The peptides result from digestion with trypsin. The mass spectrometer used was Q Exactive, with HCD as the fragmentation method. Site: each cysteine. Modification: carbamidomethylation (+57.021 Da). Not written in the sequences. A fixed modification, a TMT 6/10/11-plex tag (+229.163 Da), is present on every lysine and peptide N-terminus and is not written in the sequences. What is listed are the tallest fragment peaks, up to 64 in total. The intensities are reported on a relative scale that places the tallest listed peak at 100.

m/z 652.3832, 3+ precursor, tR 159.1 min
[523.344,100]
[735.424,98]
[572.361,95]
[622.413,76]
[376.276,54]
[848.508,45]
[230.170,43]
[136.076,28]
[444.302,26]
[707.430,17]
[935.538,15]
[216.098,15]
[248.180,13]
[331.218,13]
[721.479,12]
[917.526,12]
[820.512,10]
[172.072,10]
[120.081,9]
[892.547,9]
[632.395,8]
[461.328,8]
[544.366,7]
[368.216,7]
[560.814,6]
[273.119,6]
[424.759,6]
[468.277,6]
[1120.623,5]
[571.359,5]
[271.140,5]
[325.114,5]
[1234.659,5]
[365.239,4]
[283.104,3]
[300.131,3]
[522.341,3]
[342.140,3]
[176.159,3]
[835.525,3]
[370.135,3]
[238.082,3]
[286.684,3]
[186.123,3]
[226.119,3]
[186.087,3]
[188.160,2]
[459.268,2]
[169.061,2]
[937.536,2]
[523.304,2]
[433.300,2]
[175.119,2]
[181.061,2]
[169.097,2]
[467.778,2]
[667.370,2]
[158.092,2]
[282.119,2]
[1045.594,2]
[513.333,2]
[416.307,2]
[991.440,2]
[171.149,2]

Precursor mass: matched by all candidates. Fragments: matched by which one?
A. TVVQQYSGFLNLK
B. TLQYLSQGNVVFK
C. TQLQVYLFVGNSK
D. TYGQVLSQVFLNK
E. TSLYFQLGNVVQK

Best fit: B

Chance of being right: 99%
Marked peaks: 523.344 = y2, 735.424 = b4, 572.361 = b3, 622.413 = y3, 376.276 = y1, 848.508 = b5, 230.170 = tag ion, 136.076 = Y immonium, 444.302 = b2, 707.430 = a4, 935.538 = b6, 216.098 = int SQ, 331.218 = b1, 721.479 = y4, 917.526 = b6-H2O, 820.512 = a5, 172.072 = int GN, 120.081 = F immonium, 892.547 = y6, 544.366 = a3, 273.119 = int SQG, 1120.623 = b8, 271.140 = int GNV, 1234.659 = b9, 300.131 = int QGN, 835.525 = y5, 186.087 = int QG, 158.092 = int QG-CO, 1045.594 = b7-H2O, 416.307 = a2